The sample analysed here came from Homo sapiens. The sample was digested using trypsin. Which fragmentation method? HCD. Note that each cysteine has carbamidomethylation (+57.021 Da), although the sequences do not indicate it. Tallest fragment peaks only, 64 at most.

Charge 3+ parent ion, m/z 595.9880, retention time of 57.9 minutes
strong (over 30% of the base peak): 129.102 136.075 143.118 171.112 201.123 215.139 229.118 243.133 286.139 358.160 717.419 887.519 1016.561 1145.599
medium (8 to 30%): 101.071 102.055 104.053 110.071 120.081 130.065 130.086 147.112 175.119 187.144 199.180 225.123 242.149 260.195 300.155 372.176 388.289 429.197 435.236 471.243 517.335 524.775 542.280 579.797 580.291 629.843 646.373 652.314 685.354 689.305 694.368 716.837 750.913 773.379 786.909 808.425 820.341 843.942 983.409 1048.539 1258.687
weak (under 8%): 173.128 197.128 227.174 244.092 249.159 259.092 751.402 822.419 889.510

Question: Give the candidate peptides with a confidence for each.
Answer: VADLELEEGLAEEKLK 0.99

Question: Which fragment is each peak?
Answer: 102.055 -> E immonium; 129.102 -> y1-H2O; 130.086 -> y1-NH3; 143.118 -> a2; 147.112 -> y1; 171.112 -> b2; 201.123 -> internal-DL-CO; 215.139 -> internal-LE-CO; 225.123 -> internal-LE-H2O; 229.118 -> internal-DL; 242.149 -> internal-GLA; 243.133 -> internal-LE; 259.092 -> internal-EE; 260.195 -> y2; 286.139 -> b3; 300.155 -> internal-ADL; 358.160 -> internal-DLE; 372.176 -> internal-ELE; 388.289 -> y3; 429.197 -> internal-ADLE; 471.243 -> internal-DLEL; 517.335 -> y4; 629.843 -> y11++; 646.373 -> y5; 685.354 -> y12-H2O++; 694.368 -> y12++; 717.419 -> y6; 750.913 -> y13++; 808.425 -> y14++; 843.942 -> y15++; 887.519 -> y8; 1016.561 -> y9; 1145.599 -> y10; 1258.687 -> y11

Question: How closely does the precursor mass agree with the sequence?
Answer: Calculated m/z: 595.9875; error: +0.8 ppm.

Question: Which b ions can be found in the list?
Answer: b2 and b3.